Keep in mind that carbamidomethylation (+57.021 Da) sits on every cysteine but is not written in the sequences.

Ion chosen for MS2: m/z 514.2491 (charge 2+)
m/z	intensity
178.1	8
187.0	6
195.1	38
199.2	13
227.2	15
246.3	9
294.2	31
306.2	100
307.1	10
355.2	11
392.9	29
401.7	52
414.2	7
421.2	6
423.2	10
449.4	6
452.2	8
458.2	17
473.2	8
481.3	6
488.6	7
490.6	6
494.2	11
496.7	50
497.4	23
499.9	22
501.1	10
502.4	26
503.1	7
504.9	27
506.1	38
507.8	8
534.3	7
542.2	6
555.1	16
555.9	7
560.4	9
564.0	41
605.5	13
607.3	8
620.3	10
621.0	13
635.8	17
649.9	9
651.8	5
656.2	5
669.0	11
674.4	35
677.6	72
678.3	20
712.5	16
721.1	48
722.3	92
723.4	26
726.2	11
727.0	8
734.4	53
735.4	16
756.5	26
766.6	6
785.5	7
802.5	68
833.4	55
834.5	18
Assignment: GHVEALDMR
ID confidence: 99%
Chemical formula: C42H70N14O14S; Theoretical neutral mass: 1026.4917 Da; Precursor error: -7.8 ppm; Cleavages seen: 6 of 8; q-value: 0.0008; Protein match: Uncharacterized protein (CHLRE_17g718650v5, A0A2K3CQ53); Location: 320-328; Protein's organism: Chlamydomonas reinhardtii
Marked peaks: {"306.2": "y2", "722.3": "b7", "833.4": "y7", "734.4": "y6", "506.1": "prec-NH3²⁺", "195.1": "b2", "294.2": "b3", "723.4": "b7+i", "834.5": "y7+i", "735.4": "y6+i", "494.2": "b5", "423.2": "b4", "607.3": "b6", "534.3": "y4", "421.2": "y3"}

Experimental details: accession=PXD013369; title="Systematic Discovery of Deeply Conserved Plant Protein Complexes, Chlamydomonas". The sample material stems from Chlamydomonas reinhardtii. Conditions of this sample: run type: fraction series; strain: UTEX 2337 (cell wall-less); material: whole cells; extract: nuclear extract (CelLytic PN kit); method: size exclusion fractionation (BioSep-SEC-s4000), Orbitrap Fusion; fraction: 34. Digested with trypsin. Fragments were measured at unit resolution, so match them within 0.5 m/z.